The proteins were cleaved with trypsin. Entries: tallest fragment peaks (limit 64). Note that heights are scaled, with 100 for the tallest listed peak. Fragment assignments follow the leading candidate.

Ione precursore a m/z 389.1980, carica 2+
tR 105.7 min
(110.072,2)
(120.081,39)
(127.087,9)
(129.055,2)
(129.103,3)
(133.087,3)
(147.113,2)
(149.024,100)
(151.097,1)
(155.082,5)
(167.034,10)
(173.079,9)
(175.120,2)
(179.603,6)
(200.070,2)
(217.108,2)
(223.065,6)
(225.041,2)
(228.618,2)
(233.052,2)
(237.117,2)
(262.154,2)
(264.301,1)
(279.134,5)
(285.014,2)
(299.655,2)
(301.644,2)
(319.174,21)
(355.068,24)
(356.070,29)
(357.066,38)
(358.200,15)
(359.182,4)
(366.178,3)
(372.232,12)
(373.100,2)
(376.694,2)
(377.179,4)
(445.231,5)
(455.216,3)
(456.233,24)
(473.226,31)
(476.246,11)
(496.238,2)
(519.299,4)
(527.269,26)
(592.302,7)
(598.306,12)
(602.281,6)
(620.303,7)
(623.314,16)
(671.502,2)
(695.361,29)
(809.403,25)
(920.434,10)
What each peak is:
120.081 imm F
127.087 a2+
155.082 b2+
175.120 y1+
377.179 y3+
476.246 y4+
623.314 y5+
Sequence: GPFVSDR
P(correct): 90%
Mods: none | Molecular formula: C34H52N10O11 | Calculated mass: 776.3817 Da | Intensity explained: 14% | Bonds covered: 4 of 6 | Source protein: Endolytic peptidoglycan transglycosylase RlpA (rlpA, O26091) | Organism: Helicobacter pylori | Observed mass: 776.381 Da